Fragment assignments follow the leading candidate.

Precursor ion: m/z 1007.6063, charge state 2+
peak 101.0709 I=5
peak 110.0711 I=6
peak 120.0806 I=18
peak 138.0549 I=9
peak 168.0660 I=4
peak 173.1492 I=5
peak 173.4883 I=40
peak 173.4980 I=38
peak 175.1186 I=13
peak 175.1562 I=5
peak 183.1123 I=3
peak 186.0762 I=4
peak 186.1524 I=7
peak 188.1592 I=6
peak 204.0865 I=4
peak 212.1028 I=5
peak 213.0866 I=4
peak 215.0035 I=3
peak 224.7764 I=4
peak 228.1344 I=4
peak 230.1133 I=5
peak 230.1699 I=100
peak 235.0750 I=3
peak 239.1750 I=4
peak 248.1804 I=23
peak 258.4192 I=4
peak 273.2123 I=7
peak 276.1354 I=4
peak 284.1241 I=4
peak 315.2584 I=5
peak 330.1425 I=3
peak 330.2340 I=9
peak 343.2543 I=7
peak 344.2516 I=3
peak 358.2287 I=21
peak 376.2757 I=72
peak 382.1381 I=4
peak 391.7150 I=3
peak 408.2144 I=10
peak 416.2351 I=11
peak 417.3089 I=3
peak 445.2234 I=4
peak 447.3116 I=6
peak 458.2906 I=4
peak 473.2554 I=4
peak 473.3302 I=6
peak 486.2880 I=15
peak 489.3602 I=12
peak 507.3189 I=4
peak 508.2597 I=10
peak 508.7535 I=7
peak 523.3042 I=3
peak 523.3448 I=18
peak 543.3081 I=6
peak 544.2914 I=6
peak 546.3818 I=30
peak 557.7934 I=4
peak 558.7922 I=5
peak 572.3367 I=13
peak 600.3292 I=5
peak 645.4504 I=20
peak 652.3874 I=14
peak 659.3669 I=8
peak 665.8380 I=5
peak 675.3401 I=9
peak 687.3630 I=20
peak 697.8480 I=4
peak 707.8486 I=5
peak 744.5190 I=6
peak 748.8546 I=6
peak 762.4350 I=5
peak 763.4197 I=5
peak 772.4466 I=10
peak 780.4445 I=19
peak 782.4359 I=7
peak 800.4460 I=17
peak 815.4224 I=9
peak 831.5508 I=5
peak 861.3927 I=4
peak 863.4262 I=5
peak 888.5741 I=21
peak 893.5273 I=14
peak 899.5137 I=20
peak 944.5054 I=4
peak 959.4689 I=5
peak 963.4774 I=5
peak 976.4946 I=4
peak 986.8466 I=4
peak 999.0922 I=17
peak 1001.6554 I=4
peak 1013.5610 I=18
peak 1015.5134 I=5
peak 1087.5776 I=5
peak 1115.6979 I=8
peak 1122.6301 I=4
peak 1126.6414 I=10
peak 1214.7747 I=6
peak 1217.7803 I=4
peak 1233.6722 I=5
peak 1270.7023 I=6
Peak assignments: {"101.0709": "imm. Q", "230.1699": "tag ion", "330.1425": "int(QGGS)", "330.2340": "a1", "358.2287": "b1", "376.2757": "y1", "458.2906": "a2", "486.2880": "b2", "489.3602": "y2", "543.3081": "b3", "546.3818": "y3", "572.3367": "a4", "600.3292": "b4", "645.4504": "y4", "659.3669": "a5", "687.3630": "b5", "744.5190": "y5", "772.4466": "a6", "782.4359": "b6-H2O", "800.4460": "b6", "831.5508": "y6", "888.5741": "y7", "899.5137": "b7", "999.0922": "precursor-NH3²⁺", "1001.6554": "y8", "1013.5610": "b8", "1115.6979": "y9", "1126.6414": "b9", "1214.7747": "y10", "1270.7023": "b11"}
Best candidate: [TMT6plex]-QQGGSIVNIGSVVGLK[TMT6plex]
Est. probability: 99%
Theoretical neutral mass: 2013.1988 Da
Matched intensity: 49%
Cleavages seen: 15 of 15
Protein's organism: Sus scrofa
Measured neutral mass: 2013.198 Da

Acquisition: The biological material was derived from Sus scrofa domesticus. Recorded for this sample: strain: Large White; material: myocardial tissue. The peptides result from digestion with trypsin. Fragmentation was carried out by HCD, with Orbitrap Fusion as the instrument.